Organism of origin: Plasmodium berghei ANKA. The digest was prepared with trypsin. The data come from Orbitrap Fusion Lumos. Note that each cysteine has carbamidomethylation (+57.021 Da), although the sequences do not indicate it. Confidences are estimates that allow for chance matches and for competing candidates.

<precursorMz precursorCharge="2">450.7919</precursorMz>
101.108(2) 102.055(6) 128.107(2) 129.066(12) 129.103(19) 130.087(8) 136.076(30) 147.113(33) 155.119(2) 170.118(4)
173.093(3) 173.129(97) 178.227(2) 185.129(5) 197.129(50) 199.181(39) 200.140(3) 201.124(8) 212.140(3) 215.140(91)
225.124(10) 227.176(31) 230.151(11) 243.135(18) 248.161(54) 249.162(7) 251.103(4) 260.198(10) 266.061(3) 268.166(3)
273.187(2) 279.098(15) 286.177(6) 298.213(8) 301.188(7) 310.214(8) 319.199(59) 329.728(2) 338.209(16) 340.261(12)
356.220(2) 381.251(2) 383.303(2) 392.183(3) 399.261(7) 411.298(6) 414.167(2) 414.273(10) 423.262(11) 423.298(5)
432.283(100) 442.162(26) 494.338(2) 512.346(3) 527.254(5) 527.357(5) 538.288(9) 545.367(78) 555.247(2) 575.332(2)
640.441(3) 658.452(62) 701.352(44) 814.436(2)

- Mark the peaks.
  [(101.108, "imm(K)"), (102.055, "a_1"), (129.103, "y_1-H2O"), (130.087, "y_1-NH3"), (147.113, "y_1"), (173.093, "internal-AT"), (185.129, "internal-LA"), (199.181, "internal-II-CO"), (215.140, "a_2"), (225.124, "b_2-H2O"), (227.176, "internal-II"), (230.151, "y_2-H2O"), (243.135, "b_2"), (248.161, "y_2"), (268.166, "internal-LAT-H2O"), (273.187, "y_5++"), (286.177, "internal-LAT"), (298.213, "internal-ILA"), (301.188, "y_3-H2O"), (319.199, "y_3"), (329.728, "y_6++"), (338.209, "b_3-H2O"), (340.261, "internal-III"), (356.220, "b_3"), (399.261, "internal-ILAT"), (411.298, "internal-IILA"), (414.273, "y_4-H2O"), (432.283, "y_4"), (527.357, "y_5-H2O"), (545.367, "y_5"), (640.441, "y_6-H2O"), (658.452, "y_6")]

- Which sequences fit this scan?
  EIIILATK (prob. 0.99)

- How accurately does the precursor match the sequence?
  With a calculated m/z of 450.7919, the error comes to +0.1 ppm.